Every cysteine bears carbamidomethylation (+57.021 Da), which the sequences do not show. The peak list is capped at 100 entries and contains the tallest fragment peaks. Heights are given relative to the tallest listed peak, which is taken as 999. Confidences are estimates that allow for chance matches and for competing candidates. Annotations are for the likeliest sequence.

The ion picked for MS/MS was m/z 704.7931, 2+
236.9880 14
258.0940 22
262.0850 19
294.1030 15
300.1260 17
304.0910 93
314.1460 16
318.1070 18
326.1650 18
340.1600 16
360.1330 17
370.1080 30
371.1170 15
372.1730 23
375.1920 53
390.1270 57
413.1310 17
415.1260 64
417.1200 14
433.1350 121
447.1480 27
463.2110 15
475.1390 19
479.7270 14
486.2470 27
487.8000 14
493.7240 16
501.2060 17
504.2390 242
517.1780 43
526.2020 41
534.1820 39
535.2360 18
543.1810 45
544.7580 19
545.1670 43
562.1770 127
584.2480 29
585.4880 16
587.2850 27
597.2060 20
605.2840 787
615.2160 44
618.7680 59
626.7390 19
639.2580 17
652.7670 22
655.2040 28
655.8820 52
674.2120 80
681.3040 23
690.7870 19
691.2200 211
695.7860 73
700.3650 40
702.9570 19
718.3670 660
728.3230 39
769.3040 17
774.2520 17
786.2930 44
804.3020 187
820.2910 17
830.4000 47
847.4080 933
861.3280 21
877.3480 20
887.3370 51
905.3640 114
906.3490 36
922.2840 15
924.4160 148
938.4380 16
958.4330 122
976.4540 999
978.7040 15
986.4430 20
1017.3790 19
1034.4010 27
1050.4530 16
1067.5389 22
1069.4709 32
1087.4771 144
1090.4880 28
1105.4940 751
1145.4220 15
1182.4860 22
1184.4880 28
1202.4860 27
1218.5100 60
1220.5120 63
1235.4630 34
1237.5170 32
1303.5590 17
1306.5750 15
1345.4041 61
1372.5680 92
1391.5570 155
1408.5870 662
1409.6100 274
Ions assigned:
m/z 304.0910: b3
m/z 318.1070: int(GME)
m/z 372.1730: int(EEL)
m/z 375.1920: y3
m/z 390.1270: int(MEE)
m/z 415.1260: b4-H2O
m/z 433.1350: b4
m/z 447.1480: int(GMEE)
m/z 479.7270: y8-H2O^2+
m/z 504.2390: y4
m/z 534.1820: a5
m/z 562.1770: b5
m/z 605.2840: y5
m/z 618.7680: y10^2+
m/z 691.2200: b6
m/z 695.7860: parent-H2O^2+
m/z 700.3650: y6-H2O
m/z 718.3670: y6
m/z 786.2930: b7-H2O
m/z 804.3020: b7
m/z 847.4080: y7
m/z 887.3370: b8-H2O
m/z 958.4330: y8-H2O
m/z 976.4540: y8
m/z 1034.4010: b9
m/z 1087.4771: y9-H2O
m/z 1105.4940: y9
m/z 1145.4220: b10-H2O
m/z 1218.5100: y10-H2O
m/z 1408.5870: parent
ID: DGMEEELTEEAR (confidence 99%)
Error: -7.6 ppm; Intensity explained: 73%; Protein match: BAR domain-containing protein (PDIGIT_LOCUS10668, A0A9W4UKB9); Protein positions: 273-284; Organism: Periconia digitata; Order taken from the database: D1-G2, E10-R12

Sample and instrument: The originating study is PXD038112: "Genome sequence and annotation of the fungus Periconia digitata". The analysed material came from Periconia digitata. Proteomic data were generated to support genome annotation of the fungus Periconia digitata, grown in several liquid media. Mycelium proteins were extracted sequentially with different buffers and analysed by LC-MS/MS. The sample: strain: Y3 (CNCM I-4278); material: mycelium. The proteins underwent trypsin digestion. The experiment used timsTOF Pro as its mass spectrometer.